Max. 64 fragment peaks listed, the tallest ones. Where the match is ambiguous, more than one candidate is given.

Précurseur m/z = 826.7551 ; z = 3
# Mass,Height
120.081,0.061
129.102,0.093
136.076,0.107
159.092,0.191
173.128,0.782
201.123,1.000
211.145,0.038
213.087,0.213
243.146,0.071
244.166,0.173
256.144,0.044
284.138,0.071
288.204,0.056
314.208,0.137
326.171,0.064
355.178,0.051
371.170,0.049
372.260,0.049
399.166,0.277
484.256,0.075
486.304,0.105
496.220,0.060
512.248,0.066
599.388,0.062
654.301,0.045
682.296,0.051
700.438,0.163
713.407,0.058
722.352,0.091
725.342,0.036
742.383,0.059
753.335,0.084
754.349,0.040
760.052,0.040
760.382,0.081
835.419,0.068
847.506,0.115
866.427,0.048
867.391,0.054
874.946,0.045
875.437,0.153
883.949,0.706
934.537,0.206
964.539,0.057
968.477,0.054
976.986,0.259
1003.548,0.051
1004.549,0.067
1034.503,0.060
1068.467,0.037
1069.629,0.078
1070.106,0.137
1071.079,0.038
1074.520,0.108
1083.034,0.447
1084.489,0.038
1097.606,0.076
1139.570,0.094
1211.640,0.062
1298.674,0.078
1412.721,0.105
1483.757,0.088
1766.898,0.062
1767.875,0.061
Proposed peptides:
* TVLPDWPWANSNYSFTINKPK (near certain, 99%)
Formula: C117H168N28O32
Calculated monoisotopic mass: 2477.2379 Da
Precursor error: +2.2 ppm
Explained intensity: 87%
Cleavages seen: 18 of 20
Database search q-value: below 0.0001
Taxon: Cellulophaga lytica
Neutral mass: 2477.243 Da
Residues whose order the peaks leave open: T1-V2, P20-K21
Peaks accounted for: 244.17 y2, 372.26 y3, 486.30 y4, 599.39 y5, 700.44 y6, 847.51 y7, 934.54 y8, 1097.61 y9, 1211.64 y10, 1298.67 y11, 1412.72 y12, 1483.76 y13, 742.38 y13^2, 835.42 y14^2, 1766.90 y15, 883.95 y15^2, 976.99 y16^2, 1034.50 y17^2, 1083.03 y18^2, 722.35 y18^3, 1139.57 y19^2, 760.05 y19^3, 201.12 b2, 314.21 b3, 129.10 y1-H2O, 874.95 y15-H2O^2, 875.44 y15-NH3^2, 968.48 y16-NH3^2, 1074.52 y18-NH3^2, 173.13 a2, 211.15 int. LP, 213.09 int. PD, 243.15 int. NK, 256.14 int. WP-CO, 284.14 int. WP, 326.17 int. LPD, 355.18 int. PWA, 399.17 int. PDW, 496.22 int. PDWP, 512.25 int. LPDW, 682.30 int. PDWPW, 753.34 int. PDWPWA, 120.08 immonium F, 136.08 immonium Y, 159.09 immonium W, 760.38 y19^3 13C

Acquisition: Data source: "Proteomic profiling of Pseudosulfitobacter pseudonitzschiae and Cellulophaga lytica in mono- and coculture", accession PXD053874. The study's record names Cellulophaga lytica and Pseudosulfitobacter pseudonitzschiae. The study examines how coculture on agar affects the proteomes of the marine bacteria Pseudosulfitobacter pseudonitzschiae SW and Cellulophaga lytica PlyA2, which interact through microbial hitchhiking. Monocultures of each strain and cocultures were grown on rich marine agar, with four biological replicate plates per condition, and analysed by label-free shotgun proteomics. Experimental condition: material: cells from agar colonies; medium: RMAR agar (1.2% agar). The digesting enzyme was trypsin. Instrument = Orbitrap Exploris 480; fragmentation = HCD.